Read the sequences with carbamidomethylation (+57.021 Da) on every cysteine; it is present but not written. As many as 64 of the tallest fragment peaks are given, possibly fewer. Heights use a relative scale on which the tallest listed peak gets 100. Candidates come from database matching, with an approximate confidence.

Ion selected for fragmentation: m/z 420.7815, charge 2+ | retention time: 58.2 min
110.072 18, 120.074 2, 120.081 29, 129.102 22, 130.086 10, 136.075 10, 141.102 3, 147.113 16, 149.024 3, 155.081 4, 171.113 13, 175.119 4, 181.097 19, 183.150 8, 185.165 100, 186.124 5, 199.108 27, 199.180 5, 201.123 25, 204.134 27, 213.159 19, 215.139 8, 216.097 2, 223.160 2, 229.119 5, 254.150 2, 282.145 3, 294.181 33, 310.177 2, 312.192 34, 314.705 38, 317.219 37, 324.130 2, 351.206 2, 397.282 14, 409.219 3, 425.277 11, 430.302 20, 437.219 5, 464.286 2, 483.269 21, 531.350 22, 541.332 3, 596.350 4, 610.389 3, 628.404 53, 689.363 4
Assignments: y1+ +K 147.11, y2+ +G 204.13, y3+ +I 317.22, y4+ +I 430.30, y5+ +T 531.35, y6+ +P 628.40, y6++ 314.71, b2+ +VL 213.16, y1-H2O+ 129.10, y1-NH3+ 130.09, y2-H2O+ 186.12, y6-H2O+ 610.39, a2+ 185.17, internal-IG 171.11, internal-PT-H2O 181.10, internal-PT 199.11, internal-TI 215.14, internal-LPT-H2O 294.18, internal-LPT 312.19, internal-LPTI 425.28
Candidate sequences:
1) VLPTIIGK (confidence 99%)
Mods: none
Elemental formula: C40H73N9O10
Monoisotopic mass: 839.5480 Da
Precursor error: +0.5 ppm
Bond coverage: 6 of 7
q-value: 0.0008
Measured neutral mass: 839.548 Da
Order taken from the database: V1-L2

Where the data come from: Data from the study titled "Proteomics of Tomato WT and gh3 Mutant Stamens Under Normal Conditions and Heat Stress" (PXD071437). The origin of the sample is Solanum lycopersicum. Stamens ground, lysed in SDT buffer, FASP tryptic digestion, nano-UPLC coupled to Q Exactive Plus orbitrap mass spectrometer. Digestion: trypsin.